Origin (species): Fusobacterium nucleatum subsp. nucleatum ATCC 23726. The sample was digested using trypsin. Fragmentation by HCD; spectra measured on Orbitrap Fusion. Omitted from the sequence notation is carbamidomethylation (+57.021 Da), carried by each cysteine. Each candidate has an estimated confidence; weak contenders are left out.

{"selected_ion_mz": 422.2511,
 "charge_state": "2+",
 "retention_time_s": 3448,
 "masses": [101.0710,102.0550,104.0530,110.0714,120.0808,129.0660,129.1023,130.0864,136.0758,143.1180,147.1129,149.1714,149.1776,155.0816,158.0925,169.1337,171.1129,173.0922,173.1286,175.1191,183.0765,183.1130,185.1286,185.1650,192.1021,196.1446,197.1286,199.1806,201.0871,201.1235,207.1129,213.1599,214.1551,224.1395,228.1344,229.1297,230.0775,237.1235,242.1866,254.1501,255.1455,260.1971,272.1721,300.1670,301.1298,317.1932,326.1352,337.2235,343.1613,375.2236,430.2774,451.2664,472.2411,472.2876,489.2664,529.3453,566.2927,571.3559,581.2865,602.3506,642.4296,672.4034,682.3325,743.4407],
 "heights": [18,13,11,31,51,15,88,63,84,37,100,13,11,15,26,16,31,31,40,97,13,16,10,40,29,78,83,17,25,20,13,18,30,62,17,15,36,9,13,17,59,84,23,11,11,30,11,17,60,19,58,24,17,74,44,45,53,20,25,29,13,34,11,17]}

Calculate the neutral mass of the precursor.
That works out to 842.488 Da: (m/z − 1.00728) × 2.

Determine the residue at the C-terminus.
The residue is lysine (K).

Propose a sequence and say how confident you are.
{"QLINDLK": 0.98}

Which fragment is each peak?
147.1129 is y1 | 129.1023 is y1-H2O | 260.1971 is y2 | 130.0864 is y1-NH3 | 224.1395 is b2-H2O | 343.1613 is internal IND | 566.2927 is b5-H2O | 489.2664 is y4 | 214.1551 is a2 | 602.3506 is y5 | 451.2664 is b4-H2O | 375.2236 is y3 | 101.0710 is a1 | 337.2235 is b3-H2O | 472.2411 is y4-NH3 | 242.1866 is y2-H2O

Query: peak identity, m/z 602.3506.
m/z 602.3506 is assigned as y5, that is, the last 5 residues (INDLK), charge 1+.

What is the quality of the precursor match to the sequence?
The theoretical value, m/z 422.2504, yields a relative error of +1.8 ppm.

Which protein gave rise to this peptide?
Uncharacterized protein (HMPREF0397_0731, D5RBZ6), residues 126 to 132.